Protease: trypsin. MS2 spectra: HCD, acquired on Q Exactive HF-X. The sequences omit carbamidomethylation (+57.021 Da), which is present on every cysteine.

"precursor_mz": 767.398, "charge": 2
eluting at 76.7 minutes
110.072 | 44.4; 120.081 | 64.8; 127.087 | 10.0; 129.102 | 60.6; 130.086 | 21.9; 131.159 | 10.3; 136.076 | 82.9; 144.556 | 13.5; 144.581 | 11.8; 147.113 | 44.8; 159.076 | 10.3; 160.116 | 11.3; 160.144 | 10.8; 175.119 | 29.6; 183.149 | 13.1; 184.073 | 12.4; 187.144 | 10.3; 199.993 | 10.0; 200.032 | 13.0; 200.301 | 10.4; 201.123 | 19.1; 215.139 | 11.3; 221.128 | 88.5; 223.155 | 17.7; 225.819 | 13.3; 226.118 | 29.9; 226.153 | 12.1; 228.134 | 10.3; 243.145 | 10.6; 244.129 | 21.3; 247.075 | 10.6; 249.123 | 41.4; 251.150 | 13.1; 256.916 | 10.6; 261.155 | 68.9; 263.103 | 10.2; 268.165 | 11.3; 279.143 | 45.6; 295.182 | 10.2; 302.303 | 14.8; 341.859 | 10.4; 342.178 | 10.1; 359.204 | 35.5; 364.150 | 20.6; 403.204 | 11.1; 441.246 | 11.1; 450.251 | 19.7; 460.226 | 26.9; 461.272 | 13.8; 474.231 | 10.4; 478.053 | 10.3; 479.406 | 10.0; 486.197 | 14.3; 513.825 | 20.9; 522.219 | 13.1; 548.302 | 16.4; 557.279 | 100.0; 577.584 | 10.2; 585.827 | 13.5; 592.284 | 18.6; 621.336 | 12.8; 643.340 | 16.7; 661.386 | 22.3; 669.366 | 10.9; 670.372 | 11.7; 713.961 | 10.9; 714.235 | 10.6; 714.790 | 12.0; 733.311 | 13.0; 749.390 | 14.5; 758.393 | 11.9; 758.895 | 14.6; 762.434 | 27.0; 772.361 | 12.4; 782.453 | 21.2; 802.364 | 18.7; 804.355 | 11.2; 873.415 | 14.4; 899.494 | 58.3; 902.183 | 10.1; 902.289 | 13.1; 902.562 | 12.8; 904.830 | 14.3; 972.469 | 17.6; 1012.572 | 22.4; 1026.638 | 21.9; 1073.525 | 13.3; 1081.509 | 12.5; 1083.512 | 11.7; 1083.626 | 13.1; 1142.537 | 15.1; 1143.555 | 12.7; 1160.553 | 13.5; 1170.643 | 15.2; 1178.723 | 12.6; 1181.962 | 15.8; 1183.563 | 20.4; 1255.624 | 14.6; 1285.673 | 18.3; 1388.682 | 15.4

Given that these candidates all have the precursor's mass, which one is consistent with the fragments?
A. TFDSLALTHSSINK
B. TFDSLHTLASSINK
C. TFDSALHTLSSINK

Answer: C

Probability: 0.99
Interpreted peaks: 147.113 y1 | 261.155 y2 | 461.272 y4 | 548.302 y5 | 661.386 y6 | 762.434 y7 | 899.494 y8 | 450.251 y8++ | 1012.572 y9 | 1170.643 y11 | 585.827 y11++ | 1285.673 y12 | 643.340 y12++ | 249.123 b2 | 364.150 b3 | 522.219 b5 | 772.361 b7 | 873.415 b8 | 1073.525 b10 | 1160.553 b11 | 129.102 y1-H2O | 130.086 y1-NH3 | 243.145 y2-H2O | 244.129 y2-NH3 | 441.246 y8-H2O++ | 1142.537 b11-H2O | 1255.624 b12-H2O | 221.128 a2 | 758.393 prec-H2O++ | 159.076 int SA | 187.144 int TL-CO | 201.123 int LS | 215.139 int TL | 223.155 int LH-CO | 228.134 int IN | 251.150 int LH | 263.103 int FD | 110.072 imm. H | 120.081 imm. F | 758.895 prec-H2O++ isotope